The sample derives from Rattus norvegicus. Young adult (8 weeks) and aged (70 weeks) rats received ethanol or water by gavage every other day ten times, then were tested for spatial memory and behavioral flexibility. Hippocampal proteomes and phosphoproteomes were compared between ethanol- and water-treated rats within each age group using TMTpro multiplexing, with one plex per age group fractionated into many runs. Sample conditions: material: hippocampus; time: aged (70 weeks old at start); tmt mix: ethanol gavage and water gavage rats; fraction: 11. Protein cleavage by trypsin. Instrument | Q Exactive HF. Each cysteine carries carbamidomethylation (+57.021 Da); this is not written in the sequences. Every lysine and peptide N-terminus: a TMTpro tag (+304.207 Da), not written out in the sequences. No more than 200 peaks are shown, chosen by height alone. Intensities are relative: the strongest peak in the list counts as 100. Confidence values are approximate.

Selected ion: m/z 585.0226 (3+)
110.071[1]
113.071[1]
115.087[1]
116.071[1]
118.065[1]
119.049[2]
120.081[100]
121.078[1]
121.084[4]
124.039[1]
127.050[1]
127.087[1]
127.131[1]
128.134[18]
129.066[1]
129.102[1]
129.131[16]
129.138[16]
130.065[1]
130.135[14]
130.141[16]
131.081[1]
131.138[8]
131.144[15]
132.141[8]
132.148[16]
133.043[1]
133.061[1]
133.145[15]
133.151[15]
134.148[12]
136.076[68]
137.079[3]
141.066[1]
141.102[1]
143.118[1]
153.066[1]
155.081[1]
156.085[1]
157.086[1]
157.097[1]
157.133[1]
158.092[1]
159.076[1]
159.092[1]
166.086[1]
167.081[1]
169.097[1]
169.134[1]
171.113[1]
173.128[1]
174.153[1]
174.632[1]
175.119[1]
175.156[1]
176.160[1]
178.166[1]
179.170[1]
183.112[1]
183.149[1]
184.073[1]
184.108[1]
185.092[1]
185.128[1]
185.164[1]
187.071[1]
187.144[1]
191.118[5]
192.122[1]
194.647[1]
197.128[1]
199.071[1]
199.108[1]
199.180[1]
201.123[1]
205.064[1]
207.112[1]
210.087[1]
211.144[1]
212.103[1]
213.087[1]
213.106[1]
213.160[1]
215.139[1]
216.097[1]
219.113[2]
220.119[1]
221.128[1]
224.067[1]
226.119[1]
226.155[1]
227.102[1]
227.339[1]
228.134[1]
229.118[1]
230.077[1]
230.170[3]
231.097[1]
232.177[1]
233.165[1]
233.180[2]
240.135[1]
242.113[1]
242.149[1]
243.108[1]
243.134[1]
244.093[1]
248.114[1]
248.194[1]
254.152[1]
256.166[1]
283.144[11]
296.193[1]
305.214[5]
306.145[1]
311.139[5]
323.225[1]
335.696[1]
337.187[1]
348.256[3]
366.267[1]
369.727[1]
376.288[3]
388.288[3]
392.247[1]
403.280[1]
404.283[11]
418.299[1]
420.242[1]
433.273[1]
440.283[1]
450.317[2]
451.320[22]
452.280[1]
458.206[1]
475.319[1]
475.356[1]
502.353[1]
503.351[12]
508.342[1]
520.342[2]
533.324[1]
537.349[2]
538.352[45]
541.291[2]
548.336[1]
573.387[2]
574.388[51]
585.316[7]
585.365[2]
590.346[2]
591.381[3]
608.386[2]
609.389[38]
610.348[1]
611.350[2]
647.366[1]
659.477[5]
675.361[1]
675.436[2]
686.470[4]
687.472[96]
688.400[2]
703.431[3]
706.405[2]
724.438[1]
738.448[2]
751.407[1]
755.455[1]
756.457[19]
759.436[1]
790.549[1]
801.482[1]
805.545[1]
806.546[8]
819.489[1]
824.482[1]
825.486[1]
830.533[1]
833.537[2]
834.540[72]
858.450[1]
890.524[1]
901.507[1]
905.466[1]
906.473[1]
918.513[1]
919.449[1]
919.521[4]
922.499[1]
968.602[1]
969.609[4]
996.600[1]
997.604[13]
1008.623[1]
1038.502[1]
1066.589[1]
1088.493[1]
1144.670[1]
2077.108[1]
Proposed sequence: VVALFYFASK (99%)
Mods: only the fixed ones
Formula: C74[13C]14H135N13[15N]4O19
Error: -0.7 ppm
Share of listed intensity explained: 89%
Cleavages seen: 9 of 9
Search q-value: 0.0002
Peak assignments:
| m/z | ion |
|---|---|
| 120.081 | imm F |
| 121.084 | imm F M+1 |
| 127.131 | tag reporter |
| 128.134 | tag reporter |
| 129.131 | tag reporter |
| 129.138 | tag reporter |
| 130.135 | tag reporter |
| 130.141 | tag reporter |
| 131.081 | int. AS-CO |
| 131.138 | tag reporter |
| 131.144 | tag reporter |
| 132.141 | tag reporter |
| 132.148 | tag reporter |
| 133.145 | tag reporter |
| 133.151 | tag reporter |
| 134.148 | tag reporter |
| 136.076 | imm Y |
| 137.079 | imm Y M+1 |
| 141.066 | int. AS-H2O |
| 143.118 | int. VA-CO |
| 157.133 | int. AL-CO |
| 159.076 | int. AS |
| 171.113 | int. VA |
| 185.128 | int. AL |
| 191.118 | int. FA-CO |
| 192.122 | int. FA-CO M+1 |
| 219.113 | int. FA |
| 283.144 | int. FY-CO |
| 296.193 | y_3-H2O++ |
| 305.214 | tag ion |
| 306.145 | int. FAS |
| 311.139 | int. FY |
| 369.727 | y_4-H2O++ |
| 376.288 | a_1 |
| 404.283 | b_1 |
| 451.320 | y_1 |
| 458.206 | int. FYF |
| 475.356 | a_2 |
| 503.351 | b_2 |
| 520.342 | y_2-H2O |
| 538.352 | y_2 |
| 574.388 | b_3 |
| 590.346 | y_7++ |
| 591.381 | y_3-H2O |
| 609.389 | y_3 |
| 659.477 | a_4 |
| 687.472 | b_4 |
| 738.448 | y_4-H2O |
| 756.457 | y_4 |
| 806.546 | a_5 |
| 834.540 | b_5 |
| 901.507 | y_5-H2O |
| 919.521 | y_5 |
| 969.609 | a_6 |
| 997.604 | b_6 |
| 1066.589 | y_6 |
| 1144.670 | b_7 |